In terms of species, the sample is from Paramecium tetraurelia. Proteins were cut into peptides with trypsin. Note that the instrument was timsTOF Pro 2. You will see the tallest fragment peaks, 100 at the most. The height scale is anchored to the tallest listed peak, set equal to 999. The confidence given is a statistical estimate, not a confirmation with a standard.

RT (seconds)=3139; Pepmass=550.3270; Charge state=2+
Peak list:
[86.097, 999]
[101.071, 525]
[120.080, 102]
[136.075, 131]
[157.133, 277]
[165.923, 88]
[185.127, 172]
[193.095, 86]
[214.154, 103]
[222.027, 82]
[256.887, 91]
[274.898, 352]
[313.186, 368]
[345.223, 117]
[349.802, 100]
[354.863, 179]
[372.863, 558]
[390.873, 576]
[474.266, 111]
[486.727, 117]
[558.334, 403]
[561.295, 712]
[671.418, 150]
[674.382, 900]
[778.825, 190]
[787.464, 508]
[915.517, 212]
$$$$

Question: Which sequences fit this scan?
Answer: {"ALQILREEK": "98%"}

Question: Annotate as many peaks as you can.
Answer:
y4: 561.30
y5: 674.38
y6: 787.46
y7: 915.52
b2: 185.13
b3: 313.19
a2: 157.13
imm(L/I): 86.10
imm(Q): 101.07

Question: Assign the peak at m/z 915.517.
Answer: That's y7 at m/z 915.517, in other words the last 7 residues (QILREEK), charge 1+.

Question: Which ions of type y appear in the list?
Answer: y4, y5, y6 and y7.

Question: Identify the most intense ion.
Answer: The annotation at m/z 86.097 is imm(L/I), which stands for the immonium ion of leucine or isoleucine.